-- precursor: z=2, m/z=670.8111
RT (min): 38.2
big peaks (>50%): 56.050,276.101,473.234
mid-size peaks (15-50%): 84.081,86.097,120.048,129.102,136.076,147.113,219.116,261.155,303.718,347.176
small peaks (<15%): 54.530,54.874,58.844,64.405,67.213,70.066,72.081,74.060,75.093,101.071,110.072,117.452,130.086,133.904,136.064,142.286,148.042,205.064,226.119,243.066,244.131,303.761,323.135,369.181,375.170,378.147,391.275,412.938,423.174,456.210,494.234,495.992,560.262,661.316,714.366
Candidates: {"AGM(ox)VFSATSPDNK": "99%"}
Modifications: oxidation on M3
Molecular formula: C56H89N15O21S
Calculated mass: 1339.6078 Da
Mass error: -0.1 ppm
Cleavages seen: 7 of 12
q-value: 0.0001
Protein match: CTP synthase (pyrG, A0A3F3H0R7)
Organism: Fructobacillus tropaeoli
Precursor neutral mass: 1339.608 Da
Peak identities: 276.101 -> b3; 473.234 -> y4; 129.102 -> y1-H2O; 261.155 -> y2; 84.081 -> imm(K-NH3); 347.176 -> a4; 147.113 -> y1; 130.086 -> y1-NH3; 375.170 -> b4; 560.262 -> y5; 456.210 -> y4-NH3; 70.066 -> imm(P); 74.060 -> imm(T); 661.316 -> y6; 101.071 -> a2; 244.131 -> y2-NH3; 72.081 -> imm(V)

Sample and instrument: Organism: Fructobacillus tropaeoli. Recorded for this sample: strain: CRL 2034; material: cell-free extract; medium: MRSf; time: 24 h growth; extract: size-exclusion chromatography selenium peak fraction, trypsin digest. Digestion was done with trypsin. Run on Q Exactive HF, fragmented with HCD.